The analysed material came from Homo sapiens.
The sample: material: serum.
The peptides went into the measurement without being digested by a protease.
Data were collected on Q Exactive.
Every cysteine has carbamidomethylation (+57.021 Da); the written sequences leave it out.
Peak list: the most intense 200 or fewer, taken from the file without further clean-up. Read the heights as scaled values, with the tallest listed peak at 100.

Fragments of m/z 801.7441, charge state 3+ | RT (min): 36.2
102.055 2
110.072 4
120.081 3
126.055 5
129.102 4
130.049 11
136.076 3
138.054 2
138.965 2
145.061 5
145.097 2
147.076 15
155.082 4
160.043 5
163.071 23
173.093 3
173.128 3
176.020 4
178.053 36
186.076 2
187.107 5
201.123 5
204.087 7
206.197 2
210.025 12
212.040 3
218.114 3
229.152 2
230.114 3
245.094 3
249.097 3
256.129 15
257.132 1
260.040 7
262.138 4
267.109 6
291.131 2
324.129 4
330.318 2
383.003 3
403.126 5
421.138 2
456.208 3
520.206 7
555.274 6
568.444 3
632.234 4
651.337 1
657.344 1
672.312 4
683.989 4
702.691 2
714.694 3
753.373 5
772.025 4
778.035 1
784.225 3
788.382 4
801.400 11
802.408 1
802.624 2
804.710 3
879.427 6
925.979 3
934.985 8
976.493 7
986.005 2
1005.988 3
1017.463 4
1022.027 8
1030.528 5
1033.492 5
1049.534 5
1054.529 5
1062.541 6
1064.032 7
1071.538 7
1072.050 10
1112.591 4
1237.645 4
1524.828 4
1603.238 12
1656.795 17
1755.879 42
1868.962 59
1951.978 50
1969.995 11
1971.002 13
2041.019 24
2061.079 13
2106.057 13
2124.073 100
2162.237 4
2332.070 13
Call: GSEM(ox)VVAGKLQDRGPDVLTATVSG (90%)
Modified residues: oxidation on M4
Elemental formula: C100H171N29O37S
Calculated mass: 2402.2111 Da
Intensity explained: 55%
Cleavages seen: 10 of 23
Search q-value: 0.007
From protein: Inter-alpha-trypsin inhibitor heavy chain H4 (ITIH4, Q14624)
Location: 488-511
Residues the ladder does not order: G1-S2, E3-M4, V6-D16, S23-G24
Fragment annotation: 163.071 -> y2; 262.138 -> y3; 145.061 -> b2; 421.138 -> b4; 520.206 -> b5; 1656.795 -> b16; 1755.879 -> b17; 1868.962 -> b18; 934.985 -> b18^2; 1969.995 -> b19; 2041.019 -> b20; 1071.538 -> b21^2; 403.126 -> b4-H2O; 456.208 -> b5-CH4SO; 555.274 -> b6-CH4SO; 672.312 -> b7-H2O; 925.979 -> b18-H2O^2; 1951.978 -> b19-H2O; 976.493 -> b19-H2O^2; 2124.073 -> b21-H2O; 1062.541 -> b21-H2O^2; 145.097 -> TA-CO internal; 155.082 -> GP internal; 173.093 -> TA internal; 173.128 -> TV-CO internal; 187.107 -> VS internal; 201.123 -> TV internal; 102.055 -> imm(E); 1971.002 -> b19+i